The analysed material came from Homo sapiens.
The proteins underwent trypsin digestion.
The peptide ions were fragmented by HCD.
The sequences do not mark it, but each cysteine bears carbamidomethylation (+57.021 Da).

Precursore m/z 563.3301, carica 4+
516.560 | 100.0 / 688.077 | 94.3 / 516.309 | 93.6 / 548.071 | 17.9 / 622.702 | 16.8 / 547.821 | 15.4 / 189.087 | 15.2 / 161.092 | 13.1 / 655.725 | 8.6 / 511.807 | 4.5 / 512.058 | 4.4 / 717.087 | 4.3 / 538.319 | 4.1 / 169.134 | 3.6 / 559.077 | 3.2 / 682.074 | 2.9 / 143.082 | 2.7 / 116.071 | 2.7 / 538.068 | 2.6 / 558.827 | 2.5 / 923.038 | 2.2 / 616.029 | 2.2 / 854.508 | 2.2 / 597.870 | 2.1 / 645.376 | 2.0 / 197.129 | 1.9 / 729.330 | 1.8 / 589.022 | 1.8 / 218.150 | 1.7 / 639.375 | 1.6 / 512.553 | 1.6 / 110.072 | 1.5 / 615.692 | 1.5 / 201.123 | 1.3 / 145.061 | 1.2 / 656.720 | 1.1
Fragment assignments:
ion	m/z
y2+ +AK	218.150
y11++	597.870
y16+++	589.022
y17+++ +T	622.702
y18+++ +V	655.725
y19+++ +P	688.077
y19++++	516.309
y20+++ +S	717.087
y20++++	538.068
b2+ +TS	189.087
y2-NH3+	201.123
a2+	161.092
parent-H2O++++	558.827
parent-NH3++++	559.077
immonium H	110.072
y19++++ iso1	516.560
y20++++ iso1	538.319
Potential peptides:
- TSPVTARTLETLIRLATAHAK (0.90)
PTMs: none | Elemental formula: C98H172N30O30 | Theoretical neutral mass: 2249.2856 Da | Precursor mass error: +2.5 ppm | Matched intensity: 83% | Source protein: DNA replication licensing factor MCM3 (MCM3, P25205) | Residues: 610-630 | Observed mass: 2249.291 Da | Residues whose order the peaks leave open: A6-E10, T11-H19, A20-K21